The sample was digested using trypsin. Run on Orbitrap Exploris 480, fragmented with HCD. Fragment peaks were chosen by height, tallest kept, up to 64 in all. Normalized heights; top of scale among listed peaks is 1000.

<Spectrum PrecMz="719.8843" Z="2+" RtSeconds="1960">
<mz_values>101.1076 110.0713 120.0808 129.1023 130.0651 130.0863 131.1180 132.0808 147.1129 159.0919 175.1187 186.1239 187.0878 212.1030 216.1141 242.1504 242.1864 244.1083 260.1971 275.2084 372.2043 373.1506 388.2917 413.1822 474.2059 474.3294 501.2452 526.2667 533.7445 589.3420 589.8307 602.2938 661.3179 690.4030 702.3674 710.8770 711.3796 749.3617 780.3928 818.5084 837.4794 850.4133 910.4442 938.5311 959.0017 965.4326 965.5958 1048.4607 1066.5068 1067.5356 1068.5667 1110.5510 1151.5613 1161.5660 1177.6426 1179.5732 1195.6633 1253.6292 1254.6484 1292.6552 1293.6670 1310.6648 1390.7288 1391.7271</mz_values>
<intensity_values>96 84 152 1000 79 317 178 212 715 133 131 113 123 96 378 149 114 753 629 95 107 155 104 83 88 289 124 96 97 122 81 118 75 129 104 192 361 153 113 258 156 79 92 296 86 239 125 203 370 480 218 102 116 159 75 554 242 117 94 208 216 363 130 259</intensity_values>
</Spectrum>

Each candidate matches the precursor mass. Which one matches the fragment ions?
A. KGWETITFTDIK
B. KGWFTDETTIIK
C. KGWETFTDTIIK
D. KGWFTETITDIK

Answer: C

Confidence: confident, 99%
Labelled peaks: 147.1129 -> y1, 260.1971 -> y2, 474.3294 -> y4, 690.4030 -> y6, 837.4794 -> y7, 1253.6292 -> y10, 1310.6648 -> y11, 186.1239 -> b2, 372.2043 -> b3, 501.2452 -> b4, 602.2938 -> b5, 749.3617 -> b6, 850.4133 -> b7, 965.4326 -> b8, 533.7445 -> b9++, 1179.5732 -> b10, 1292.6552 -> b11, 129.1023 -> y1-H2O, 130.0863 -> y1-NH3, 242.1864 -> y2-H2O, 1161.5660 -> b10-H2O, 101.1076 -> a1, 710.8770 -> p-H2O++, 216.1141 -> int. GW-CO, 244.1083 -> int. GW, 373.1506 -> int. GWE, 120.0808 -> F immonium, 159.0919 -> W immonium, 1293.6670 -> b11 isotope